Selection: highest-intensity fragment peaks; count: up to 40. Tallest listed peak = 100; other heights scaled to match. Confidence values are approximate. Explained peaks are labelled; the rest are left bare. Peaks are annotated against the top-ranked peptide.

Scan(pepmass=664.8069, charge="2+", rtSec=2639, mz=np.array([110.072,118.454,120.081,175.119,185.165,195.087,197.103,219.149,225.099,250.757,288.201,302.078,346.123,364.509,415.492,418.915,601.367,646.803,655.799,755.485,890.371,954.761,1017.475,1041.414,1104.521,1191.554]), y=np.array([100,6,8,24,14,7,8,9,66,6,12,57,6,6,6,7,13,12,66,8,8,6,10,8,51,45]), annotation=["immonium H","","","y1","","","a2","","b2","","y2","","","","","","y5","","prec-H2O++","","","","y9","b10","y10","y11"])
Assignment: HSSGDEDALEIR
Conf.: 99%
Formula: C53H85N17O23
Monoisotopic mass: 1327.6004 Da
Error: -0.9 ppm
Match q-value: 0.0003
Neutral mass: 1327.599 Da

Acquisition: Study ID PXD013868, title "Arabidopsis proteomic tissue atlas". Sample source (organism): Arabidopsis thaliana. Protease for the digest: trypsin. These are HCD spectra acquired on Q Exactive HF.